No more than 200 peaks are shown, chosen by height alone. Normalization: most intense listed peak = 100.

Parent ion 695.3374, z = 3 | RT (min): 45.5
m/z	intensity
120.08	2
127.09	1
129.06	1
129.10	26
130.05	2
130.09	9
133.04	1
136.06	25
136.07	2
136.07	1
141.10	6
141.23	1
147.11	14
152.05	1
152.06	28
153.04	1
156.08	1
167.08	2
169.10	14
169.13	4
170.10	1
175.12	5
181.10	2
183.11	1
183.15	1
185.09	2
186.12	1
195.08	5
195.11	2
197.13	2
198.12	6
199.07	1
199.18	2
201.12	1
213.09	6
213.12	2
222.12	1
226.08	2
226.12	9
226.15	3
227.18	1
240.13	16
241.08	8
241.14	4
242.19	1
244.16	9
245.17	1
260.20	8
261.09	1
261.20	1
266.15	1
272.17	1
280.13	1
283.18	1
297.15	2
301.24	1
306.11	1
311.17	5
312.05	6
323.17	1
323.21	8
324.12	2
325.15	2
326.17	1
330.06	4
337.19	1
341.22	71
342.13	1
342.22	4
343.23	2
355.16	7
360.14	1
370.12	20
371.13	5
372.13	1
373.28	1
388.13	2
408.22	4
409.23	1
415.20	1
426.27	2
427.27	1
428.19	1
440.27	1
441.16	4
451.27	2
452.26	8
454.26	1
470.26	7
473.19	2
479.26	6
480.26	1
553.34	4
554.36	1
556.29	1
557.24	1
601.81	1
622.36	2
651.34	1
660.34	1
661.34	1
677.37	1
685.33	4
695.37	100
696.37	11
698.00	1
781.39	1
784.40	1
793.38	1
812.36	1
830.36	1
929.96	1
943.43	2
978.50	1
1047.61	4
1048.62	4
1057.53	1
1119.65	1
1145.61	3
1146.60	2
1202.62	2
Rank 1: KS[Phospho]QVMEVGGDKDDEIILK
Estimated confidence: highly likely, 90%
PTMs: phosphorylation on S2
Elemental formula: C85H147N22O34PS
Precursor error: -0.2 ppm
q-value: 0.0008
From protein: MKI67 FHA domain-interacting nucleolar phosphoprotein (Nifk, Q91VE6)
Protein positions: 269-286
Taxon: Mus musculus
Observed mass: 2082.990 Da
Marked peaks: 129.10 (y1-18), 147.11 (y1), 130.09 (y1-17), 260.20 (y2), 198.12 (b2-98), 685.33 (b6-98), 1145.61 (y10), 1202.62 (y11), 1146.60 (y10 isotope), 784.40 (b7-98), 242.19 (y2-18), 556.29 (b5-98), 651.34 (y12(2+)), 601.81 (y11(2+)), 781.39 (y14(2+)), 373.28 (y3), 261.20 (y2 isotope)

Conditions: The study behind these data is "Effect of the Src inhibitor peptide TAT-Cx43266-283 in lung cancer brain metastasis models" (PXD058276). Species: Mus musculus. Proteolysis: trypsin. The mass spectrometer used for acquisition was Q Exactive.